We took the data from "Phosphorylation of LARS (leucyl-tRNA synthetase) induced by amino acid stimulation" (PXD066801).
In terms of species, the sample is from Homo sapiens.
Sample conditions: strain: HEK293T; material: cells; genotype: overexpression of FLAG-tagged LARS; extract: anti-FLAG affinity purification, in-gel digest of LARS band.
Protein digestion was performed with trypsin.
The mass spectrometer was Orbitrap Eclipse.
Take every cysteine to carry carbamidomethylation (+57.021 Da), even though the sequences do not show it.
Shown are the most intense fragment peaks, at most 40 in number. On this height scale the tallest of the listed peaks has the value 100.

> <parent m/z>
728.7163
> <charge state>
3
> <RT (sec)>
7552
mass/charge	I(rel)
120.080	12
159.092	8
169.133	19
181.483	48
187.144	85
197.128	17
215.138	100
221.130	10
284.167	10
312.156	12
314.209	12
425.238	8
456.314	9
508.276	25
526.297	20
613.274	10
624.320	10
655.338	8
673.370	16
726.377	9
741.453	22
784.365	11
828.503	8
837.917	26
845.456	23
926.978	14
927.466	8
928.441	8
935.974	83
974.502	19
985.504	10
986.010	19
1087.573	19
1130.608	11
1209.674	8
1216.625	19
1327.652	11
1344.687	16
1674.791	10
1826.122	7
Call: TLVPVSGWQELETAFLEHK 99%
Formula: C101H154N24O30; Precursor error: +0.4 ppm; Explained intensity: 71%; Cleavages seen: 11 of 18; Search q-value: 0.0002; Taxon: Homo sapiens; Precursor neutral mass: 2183.127 Da; Cleavage: one end was not made by the enzyme; Order not shown by the fragments: T1-L2, P4-V5, S6-W8, T13-A14, L16-E17, H18-K19
Annotation:
120.080 Imm-F
159.092 Imm-W
187.144 a2
197.128 b2-H2O
215.138 b2
284.167 y2
314.209 b3
526.297 y4
624.320 y16³⁺
673.370 y5
837.917 y14²⁺
845.456 y7
926.978 y16-H2O²⁺
927.466 y16-NH3²⁺
935.974 y16²⁺
974.502 y8
985.504 y17²⁺
986.010 y17²⁺ 13C
1087.573 y9
1216.625 y10
1327.652 y11-NH3
1344.687 y11
1674.791 y14